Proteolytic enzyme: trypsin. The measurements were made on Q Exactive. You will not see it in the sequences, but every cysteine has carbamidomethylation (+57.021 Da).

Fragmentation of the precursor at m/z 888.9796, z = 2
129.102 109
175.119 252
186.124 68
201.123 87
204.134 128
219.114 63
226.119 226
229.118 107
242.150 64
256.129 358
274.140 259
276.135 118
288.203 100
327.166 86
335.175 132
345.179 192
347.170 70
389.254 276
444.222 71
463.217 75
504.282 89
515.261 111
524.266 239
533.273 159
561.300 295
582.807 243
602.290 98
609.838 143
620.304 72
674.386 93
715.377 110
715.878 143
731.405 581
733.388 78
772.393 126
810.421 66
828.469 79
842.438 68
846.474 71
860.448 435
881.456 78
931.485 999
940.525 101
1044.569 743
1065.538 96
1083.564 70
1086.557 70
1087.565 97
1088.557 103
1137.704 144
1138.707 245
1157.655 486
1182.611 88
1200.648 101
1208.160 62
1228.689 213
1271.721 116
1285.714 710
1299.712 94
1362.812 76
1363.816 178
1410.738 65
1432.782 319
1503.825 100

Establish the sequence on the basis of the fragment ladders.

The precursor ion at m/z 888.9796 carries charge 2+, so its neutral mass is 1775.945 Da.

y series, C-terminal end first, starting from the mass of water plus a proton (19.018):
y1 175.119: +156.101 = R
y2 288.203: +113.084 = L/I
y3 389.254: +101.051 = T
y4 504.282: +115.028 = D
y5 561.300: +57.018 = G
y6 674.386: +113.086 = L/I
y7 731.405: +57.019 = G
y8 860.448: +129.043 = E
y9 931.485: +71.037 = A
y10 1044.569: +113.084 = L/I
y11 1157.655: +113.086 = L/I
y12 1228.689: +71.034 = A
y13 1285.714: +57.025 = G
y14 1432.782: +147.068 = F
y15 1503.825: +71.043 = A
Final y -> MH+: 273.13 = tentatively C(+57.02) + L/I, or S + W, order unknown

The b series goes from the N-terminus, and its starting value is a proton (1.007):
b 274.140: +273.133 = tentatively C(+57.02) + L/I, order unknown
b 345.179: +71.039 = A
b 620.304: +275.125 = tentatively F + Q, or K + M(+15.99), order unknown
b 733.388: +113.084 = L/I
b 846.474: +113.086 = L/I

From these steps alone: (273.133 Da)AFGALLAEGLGDTLR. L is written for L/I.

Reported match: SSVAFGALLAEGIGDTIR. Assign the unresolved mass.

The gap of 273.133 is SSV, calculated 273.132.
Calculated mass 1775.942 Da; observed 1775.945 Da.

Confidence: firm
Ions assigned: y1 +R 175.119; y2 +I 288.203; y3 +T 389.254; y4 +D 504.282; y5 +G 561.300; y6 +I 674.386; y7 +G 731.405; y8 +E 860.448; y9 +A 931.485; y10 +L 1044.569; y11 +L 1157.655; y12 +A 1228.689; y13 +G 1285.714; y14 +F 1432.782; y15 +A 1503.825; b3 +SSV 274.140; b4 +A 345.179; b7 +FGA 620.304; b8 +L 733.388; b9 +L 846.474; y8-H2O 842.438; b3-H2O 256.129; b4-H2O 327.166; b7-H2O 602.290; b8-H2O 715.377; b9-H2O 828.469; internal-AF 219.114; internal-GAL 242.150; internal-AFG 276.135; internal-AFGA 347.170
Likely co-fragmented peptide: HYLEGPLATTVVEMMS (2+), giving b7 810.421; b8 881.456; b11 1182.611; b13 1410.738